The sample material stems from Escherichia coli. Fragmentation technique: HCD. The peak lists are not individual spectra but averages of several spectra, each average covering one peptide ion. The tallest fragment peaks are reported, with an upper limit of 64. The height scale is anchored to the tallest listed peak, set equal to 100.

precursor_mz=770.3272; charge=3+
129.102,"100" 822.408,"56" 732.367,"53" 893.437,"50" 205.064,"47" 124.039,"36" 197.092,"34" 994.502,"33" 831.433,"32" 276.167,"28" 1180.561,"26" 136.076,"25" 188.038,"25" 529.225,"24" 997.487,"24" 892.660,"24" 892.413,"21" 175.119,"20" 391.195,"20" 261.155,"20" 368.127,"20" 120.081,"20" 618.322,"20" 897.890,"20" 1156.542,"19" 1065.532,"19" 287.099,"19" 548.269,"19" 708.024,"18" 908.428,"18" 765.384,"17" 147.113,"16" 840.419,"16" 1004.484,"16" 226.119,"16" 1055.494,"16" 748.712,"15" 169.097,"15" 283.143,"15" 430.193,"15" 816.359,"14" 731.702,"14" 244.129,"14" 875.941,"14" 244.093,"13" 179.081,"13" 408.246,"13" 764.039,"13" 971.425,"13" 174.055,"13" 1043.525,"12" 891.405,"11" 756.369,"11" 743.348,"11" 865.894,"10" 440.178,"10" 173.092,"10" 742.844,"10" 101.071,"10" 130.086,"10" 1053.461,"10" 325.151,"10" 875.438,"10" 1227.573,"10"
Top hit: GM[+15.9949]YFYM[+15.9949]ADAATFTDC[+57.0215]ATGKR
P(correct): 0.99
PTMs: oxidation on M2, oxidation on M6 and carbamidomethylation on C15
Elemental formula: C99H145N25O33S3
Intensity explained: 21%
Bond coverage: 10 of 19
Protein match: Lipoprotein NlpE (nlpE, P40710)
Location: 151-170
Organism: Escherichia coli
Stretches of unproven order: G1-M2, A7-A9, T13-K19
Ion assignments:
129.102,"100" [unassigned] 822.408,"56" [unassigned] 732.367,"53" [unassigned] 893.437,"50" [unassigned] 205.064,"47" [b2] 124.039,"36" [unassigned] 197.092,"34" [unassigned] 994.502,"33" [unassigned] 831.433,"32" [unassigned] 276.167,"28" [unassigned] 1180.561,"26" [unassigned] 136.076,"25" [Imm-Y] 188.038,"25" [unassigned] 529.225,"24" [unassigned] 997.487,"24" [unassigned] 892.660,"24" [unassigned] 892.413,"21" [unassigned] 175.119,"20" [y1] 391.195,"20" [unassigned] 261.155,"20" [unassigned] 368.127,"20" [b3] 120.081,"20" [Imm-F] 618.322,"20" [unassigned] 897.890,"20" [y16++] 1156.542,"19" [y10] 1065.532,"19" [unassigned] 287.099,"19" [unassigned] 548.269,"19" [unassigned] 708.024,"18" [unassigned] 908.428,"18" [y8] 765.384,"17" [unassigned] 147.113,"16" [unassigned] 840.419,"16" [unassigned] 1004.484,"16" [unassigned] 226.119,"16" [unassigned] 1055.494,"16" [y9] 748.712,"15" [unassigned] 169.097,"15" [unassigned] 283.143,"15" [unassigned] 430.193,"15" [unassigned] 816.359,"14" [y15++] 731.702,"14" [unassigned] 244.129,"14" [unassigned] 875.941,"14" [unassigned] 244.093,"13" [unassigned] 179.081,"13" [unassigned] 408.246,"13" [unassigned] 764.039,"13" [unassigned] 971.425,"13" [y17++] 174.055,"13" [unassigned] 1043.525,"12" [unassigned] 891.405,"11" [y8-NH3] 756.369,"11" [unassigned] 743.348,"11" [y14++ isotope] 865.894,"10" [y16-CH4SO++] 440.178,"10" [unassigned] 173.092,"10" [unassigned] 742.844,"10" [y14++] 101.071,"10" [unassigned] 130.086,"10" [unassigned] 1053.461,"10" [unassigned] 325.151,"10" [unassigned] 875.438,"10" [unassigned] 1227.573,"10" [y11]